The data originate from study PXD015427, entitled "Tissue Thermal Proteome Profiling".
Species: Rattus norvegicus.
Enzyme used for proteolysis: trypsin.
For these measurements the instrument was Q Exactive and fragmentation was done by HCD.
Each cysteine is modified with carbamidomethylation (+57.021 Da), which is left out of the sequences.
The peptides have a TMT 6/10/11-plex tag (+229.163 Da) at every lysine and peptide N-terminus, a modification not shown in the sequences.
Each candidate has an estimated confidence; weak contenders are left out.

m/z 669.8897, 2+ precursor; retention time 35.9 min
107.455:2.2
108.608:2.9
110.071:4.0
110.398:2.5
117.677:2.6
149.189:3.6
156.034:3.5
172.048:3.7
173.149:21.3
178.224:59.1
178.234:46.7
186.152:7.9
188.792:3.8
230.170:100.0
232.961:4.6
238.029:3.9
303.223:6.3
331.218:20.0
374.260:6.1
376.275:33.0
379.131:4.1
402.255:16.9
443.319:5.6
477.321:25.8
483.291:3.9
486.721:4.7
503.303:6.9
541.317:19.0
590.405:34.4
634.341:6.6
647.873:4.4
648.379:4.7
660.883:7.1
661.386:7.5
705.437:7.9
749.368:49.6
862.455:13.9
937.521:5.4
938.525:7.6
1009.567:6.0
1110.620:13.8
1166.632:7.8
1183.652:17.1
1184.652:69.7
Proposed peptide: TATMDLTK (confidence 99%)
Modified residues: only the fixed ones
Molecular formula: C52[13C]8H105N11[15N]2O18S
Calculated monoisotopic mass: 1337.7630 Da
Explained intensity: 50%
Neutral mass: 1337.765 Da
Order taken from the database: none
Marked peaks: 376.275 -> y1; 477.321 -> y2; 590.405 -> y3; 705.437 -> y4; 937.521 -> y6; 331.218 -> b1; 402.255 -> b2; 503.303 -> b3; 634.341 -> b4; 749.368 -> b5; 862.455 -> b6; 303.223 -> a1; 374.260 -> a2; 660.883 -> parent-18^2; 230.170 -> intact tag; 661.386 -> parent-18^2 isotope